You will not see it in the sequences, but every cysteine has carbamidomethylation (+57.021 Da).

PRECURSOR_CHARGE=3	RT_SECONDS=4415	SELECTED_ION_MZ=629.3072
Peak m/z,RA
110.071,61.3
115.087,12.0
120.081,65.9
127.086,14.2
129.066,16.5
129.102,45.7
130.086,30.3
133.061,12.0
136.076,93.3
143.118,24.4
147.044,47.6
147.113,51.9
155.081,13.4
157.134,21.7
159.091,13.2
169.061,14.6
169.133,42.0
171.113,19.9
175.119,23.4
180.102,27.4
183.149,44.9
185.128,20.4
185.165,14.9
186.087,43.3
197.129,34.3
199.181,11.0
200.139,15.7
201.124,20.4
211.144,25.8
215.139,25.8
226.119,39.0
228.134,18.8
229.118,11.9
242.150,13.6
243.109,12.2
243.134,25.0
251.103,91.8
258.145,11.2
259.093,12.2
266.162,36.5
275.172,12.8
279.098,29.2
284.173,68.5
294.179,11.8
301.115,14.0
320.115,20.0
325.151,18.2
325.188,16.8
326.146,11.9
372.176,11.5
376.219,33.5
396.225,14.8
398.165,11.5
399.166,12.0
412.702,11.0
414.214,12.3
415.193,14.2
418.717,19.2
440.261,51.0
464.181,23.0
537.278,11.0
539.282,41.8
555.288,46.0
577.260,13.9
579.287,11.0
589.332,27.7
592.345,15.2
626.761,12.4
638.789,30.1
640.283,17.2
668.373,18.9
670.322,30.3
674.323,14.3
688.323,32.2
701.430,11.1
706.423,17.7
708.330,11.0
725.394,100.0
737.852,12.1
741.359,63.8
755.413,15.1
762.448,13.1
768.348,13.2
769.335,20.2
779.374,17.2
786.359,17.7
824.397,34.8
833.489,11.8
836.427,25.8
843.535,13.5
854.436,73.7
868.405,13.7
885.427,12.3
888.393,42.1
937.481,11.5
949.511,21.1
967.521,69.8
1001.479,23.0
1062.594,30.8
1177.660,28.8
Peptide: AGNTALEEVIM[Oxidation]AMYTQK (0.99)
Modified residues: oxidation on M11
Calculated mass: 1884.8961 Da
Precursor error: +1.9 ppm
Explained intensity: 27%
Source protein: 2-isopropylmalate synthase (leuA, A0A857DJ76)
Protein positions: 235-251
Precursor neutral mass: 1884.900 Da
Stretches of unproven order: A1-G2, T4-A5, L6-E8
Peaks accounted for: 129.066 = b(2) | 129.102 = y(1)-H2O | 130.086 = y(1)-NH3 | 136.076 = immonium Y | 147.113 = y(1) | 180.102 = y(3)-NH3 2+ | 243.109 = b(3) | 258.145 = y(2)-NH3 | 275.172 = y(2) | 326.146 = b(4)-H2O | 372.176 = int LEE | 376.219 = y(3) | 398.165 = b(5)-NH3 | 415.193 = b(5) | 539.282 = y(4) | 670.322 = y(5) | 741.359 = y(6) | 768.348 = b(8)-H2O | 769.335 = b(8)-NH3 | 786.359 = b(8) | 824.397 = y(7)-CH4SO | 868.405 = b(9)-NH3 | 885.427 = b(9) | 888.393 = y(7) | 937.481 = y(8)-CH4SO | 1001.479 = y(8)

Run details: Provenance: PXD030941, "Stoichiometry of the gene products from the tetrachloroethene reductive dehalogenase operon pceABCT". The sample comes from Dehalobacter restrictus. Digestion protease: trypsin. Spectra were recorded on Orbitrap Exploris 480 using HCD fragmentation.